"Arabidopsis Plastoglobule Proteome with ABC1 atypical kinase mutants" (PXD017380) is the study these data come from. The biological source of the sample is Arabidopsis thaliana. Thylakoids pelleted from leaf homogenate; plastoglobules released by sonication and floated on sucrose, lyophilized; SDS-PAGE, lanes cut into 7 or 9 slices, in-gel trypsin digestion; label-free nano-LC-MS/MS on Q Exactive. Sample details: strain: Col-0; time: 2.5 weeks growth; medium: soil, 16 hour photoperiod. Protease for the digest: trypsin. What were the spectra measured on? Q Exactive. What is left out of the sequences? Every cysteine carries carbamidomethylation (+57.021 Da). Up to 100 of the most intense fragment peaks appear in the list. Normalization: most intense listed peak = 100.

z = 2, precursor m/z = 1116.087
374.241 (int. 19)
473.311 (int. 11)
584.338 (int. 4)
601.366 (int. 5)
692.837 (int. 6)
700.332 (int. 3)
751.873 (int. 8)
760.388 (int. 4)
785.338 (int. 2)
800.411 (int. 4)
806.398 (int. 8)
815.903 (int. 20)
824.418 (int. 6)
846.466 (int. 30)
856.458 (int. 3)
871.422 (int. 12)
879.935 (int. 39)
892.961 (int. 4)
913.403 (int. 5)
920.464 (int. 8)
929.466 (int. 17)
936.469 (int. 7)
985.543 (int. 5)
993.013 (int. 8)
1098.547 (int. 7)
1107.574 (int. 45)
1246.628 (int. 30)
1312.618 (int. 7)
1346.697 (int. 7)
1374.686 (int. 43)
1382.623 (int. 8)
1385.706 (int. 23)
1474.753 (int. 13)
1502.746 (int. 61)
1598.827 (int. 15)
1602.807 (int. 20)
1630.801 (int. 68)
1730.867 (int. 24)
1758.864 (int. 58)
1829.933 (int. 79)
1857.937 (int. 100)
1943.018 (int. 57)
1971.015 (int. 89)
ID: VFLSWGRPSSEQQQQVINK
Estimated confidence: 99%
Chemical formula: C99H155N29O30; Order taken from the database: V1-F2, G6-R7, P8-E11, N18-K19
Labelled peaks: b16 = 1857.937 | b17 = 1971.015 | a16 = 1829.933 | b14 = 1630.801 | b13 = 1502.746 | b15 = 1758.864 | a17 = 1943.018 | p-NH3 2+ = 1107.574 | b12 = 1374.686 | b15 2+ = 879.935 | b7 = 846.466 | b11 = 1246.628 | a15 = 1730.867 | y12 = 1385.706 | a14 = 1602.807 | b14 2+ = 815.903 | y3 = 374.241 | b16 2+ = 929.466 | y14 = 1598.827 | a13 = 1474.753 | b15-NH3 2+ = 871.422 | y4 = 473.311 | b13 2+ = 751.873 | y17 2+ = 993.013 | b16-H2O 2+ = 920.464 | y16 2+ = 936.469 | a12 = 1346.697 | y8 = 985.543 | y5 = 601.366 | y15 2+ = 892.961 | y5-NH3 = 584.338